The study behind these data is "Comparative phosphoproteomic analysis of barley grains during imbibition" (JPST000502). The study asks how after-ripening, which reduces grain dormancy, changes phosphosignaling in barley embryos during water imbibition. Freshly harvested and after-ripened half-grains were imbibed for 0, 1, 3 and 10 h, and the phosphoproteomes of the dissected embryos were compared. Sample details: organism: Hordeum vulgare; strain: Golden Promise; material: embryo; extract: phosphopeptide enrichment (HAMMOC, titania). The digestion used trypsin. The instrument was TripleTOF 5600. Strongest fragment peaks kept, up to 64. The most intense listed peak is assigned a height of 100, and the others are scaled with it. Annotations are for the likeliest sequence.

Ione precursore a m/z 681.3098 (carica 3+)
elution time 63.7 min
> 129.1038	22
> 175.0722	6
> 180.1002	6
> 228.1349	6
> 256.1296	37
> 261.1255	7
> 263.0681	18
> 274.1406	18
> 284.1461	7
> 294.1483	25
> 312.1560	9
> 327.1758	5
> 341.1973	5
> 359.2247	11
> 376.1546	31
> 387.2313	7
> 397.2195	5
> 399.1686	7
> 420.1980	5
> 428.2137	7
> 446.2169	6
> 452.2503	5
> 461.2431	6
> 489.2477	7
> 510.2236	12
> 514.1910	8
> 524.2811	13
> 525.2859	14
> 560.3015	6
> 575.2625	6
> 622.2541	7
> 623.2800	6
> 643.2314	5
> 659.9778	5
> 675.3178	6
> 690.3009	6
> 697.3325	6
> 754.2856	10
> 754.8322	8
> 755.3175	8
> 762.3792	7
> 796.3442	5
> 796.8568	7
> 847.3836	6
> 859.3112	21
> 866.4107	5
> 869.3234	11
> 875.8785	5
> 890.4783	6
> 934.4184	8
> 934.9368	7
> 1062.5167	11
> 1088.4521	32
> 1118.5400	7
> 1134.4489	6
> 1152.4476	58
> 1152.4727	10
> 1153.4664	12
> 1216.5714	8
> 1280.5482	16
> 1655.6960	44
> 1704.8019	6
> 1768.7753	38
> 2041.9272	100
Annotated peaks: [(294.1483, "y2"), (510.2236, "y4"), (754.2856, "y6"), (869.3234, "y7"), (1152.4476, "y9"), (1280.5482, "y10"), (697.3325, "y11^2+"), (754.8322, "y12^2+"), (1655.6960, "y13"), (1768.7753, "y14"), (934.4184, "y15^2+"), (175.0722, "b2"), (274.1406, "b3"), (387.2313, "b4"), (762.3792, "b7"), (890.4783, "b8"), (129.1038, "y1-H2O"), (1088.4521, "y9-CH4SO"), (1134.4489, "y9-H2O"), (875.8785, "y14-H2O^2+"), (256.1296, "b3-H2O"), (659.9778, "precursor-CH4SO^3+"), (675.3178, "precursor-H2O^3+"), (261.1255, "int. LM(ox)"), (263.0681, "int. M(ox)D"), (376.1546, "int. LM(ox)D"), (399.1686, "int. PWD"), (514.1910, "int. PWDD")]
Proposed sequence: SSVLM(ox)DIKPWDDETDM(ox)K
Estimated confidence: 0.99
Also possible: none
Elemental formula: C86H136N20O33S2; Calculated monoisotopic mass: 2040.9020 Da; Precursor error: +2.7 ppm; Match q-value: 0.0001; Order taken from the database: P9-W10, D12-E13, T14-D15, M16-K17